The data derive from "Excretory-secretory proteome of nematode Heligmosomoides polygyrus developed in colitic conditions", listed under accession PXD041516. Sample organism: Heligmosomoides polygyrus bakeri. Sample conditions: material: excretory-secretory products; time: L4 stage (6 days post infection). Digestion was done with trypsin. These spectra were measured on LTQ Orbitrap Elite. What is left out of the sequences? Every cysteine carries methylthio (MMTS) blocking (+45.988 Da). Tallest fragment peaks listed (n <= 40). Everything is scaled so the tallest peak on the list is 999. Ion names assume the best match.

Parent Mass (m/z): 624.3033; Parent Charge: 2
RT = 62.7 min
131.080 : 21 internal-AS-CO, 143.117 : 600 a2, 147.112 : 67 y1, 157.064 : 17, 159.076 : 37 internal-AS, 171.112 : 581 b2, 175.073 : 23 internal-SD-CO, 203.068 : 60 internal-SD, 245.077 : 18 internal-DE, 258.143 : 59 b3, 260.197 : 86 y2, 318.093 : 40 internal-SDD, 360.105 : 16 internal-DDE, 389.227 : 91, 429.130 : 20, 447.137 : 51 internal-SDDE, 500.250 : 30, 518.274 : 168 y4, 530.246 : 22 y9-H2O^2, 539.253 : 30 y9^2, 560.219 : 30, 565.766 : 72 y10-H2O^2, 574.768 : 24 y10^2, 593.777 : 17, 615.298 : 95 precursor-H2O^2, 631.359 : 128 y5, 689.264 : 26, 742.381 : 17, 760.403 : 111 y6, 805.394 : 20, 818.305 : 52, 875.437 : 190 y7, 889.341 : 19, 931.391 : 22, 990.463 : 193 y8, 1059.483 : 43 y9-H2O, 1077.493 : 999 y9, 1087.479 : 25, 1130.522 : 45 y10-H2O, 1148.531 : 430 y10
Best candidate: VASDDEIEELK
Assignment confidence: 0.99
Mods: none; Bond coverage: 9 of 10; Species: Heligmosomoides polygyrus; Order taken from the database: none